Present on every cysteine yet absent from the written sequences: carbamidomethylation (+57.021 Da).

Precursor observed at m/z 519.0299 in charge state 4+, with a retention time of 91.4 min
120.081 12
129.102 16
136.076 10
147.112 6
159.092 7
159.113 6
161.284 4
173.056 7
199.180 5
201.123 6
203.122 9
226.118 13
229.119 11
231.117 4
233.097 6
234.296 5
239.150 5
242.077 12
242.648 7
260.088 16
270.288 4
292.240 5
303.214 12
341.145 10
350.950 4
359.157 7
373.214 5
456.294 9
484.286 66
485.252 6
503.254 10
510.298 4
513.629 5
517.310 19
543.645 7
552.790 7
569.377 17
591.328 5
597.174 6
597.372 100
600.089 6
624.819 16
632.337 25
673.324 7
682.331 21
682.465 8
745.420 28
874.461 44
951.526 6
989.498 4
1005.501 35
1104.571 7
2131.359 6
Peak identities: 147.112 y1 +K, 303.214 y2 +R, 517.310 y4 +VD, 632.337 y5 +D, 745.420 y6 +L, 373.214 y6(2+), 874.461 y7 +E, 1005.501 y8 +M, 503.254 y8(2+), 1104.571 y9 +V, 552.790 y9(2+), 624.819 y11(2+) +GS, 682.331 y12(2+) +D, 484.286 b4, 242.648 b4(2+), 597.372 b5 +L, 129.102 y1-H2O, 673.324 y12-H2O(2+), 239.150 b2-NH3, 120.081 b2-NH3(2+), 951.526 b9-H2O, 456.294 a4, 569.377 a5, 173.056 int. DG, 201.123 int. VE-CO, 203.122 int. VM-CO, 229.119 int. VE, 231.117 int. VM, 242.077 int. DGS-H2O, 260.088 int. DGS, 359.157 int. DGSV
Likeliest peptide: VRVELLDGSVMELDVDRK (near certain)
Mods: none
Backbone bonds with an ion: 12 of 17
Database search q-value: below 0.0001
Protein: Protein 4.1 homolog isoform X1 (LOC113494423, A0A7E5VJS5)
Taxon: Trichoplusia ni
Neutral mass: 2072.090 Da
Order not shown by the fragments: V1-E4, G8-S9, V15-D16

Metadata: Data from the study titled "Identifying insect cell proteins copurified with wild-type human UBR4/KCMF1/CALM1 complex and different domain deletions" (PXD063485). Sample organism: Trichoplusia ni. Sample conditions: strain: High Five cells; material: purified recombinant human UBR4/KCMF1/CALM1 complex with copurified insect proteins; extract: HisTrap affinity and size-exclusion purification. Digest: trypsin. Fragment spectra were generated by HCD and measured on Orbitrap Exploris 480.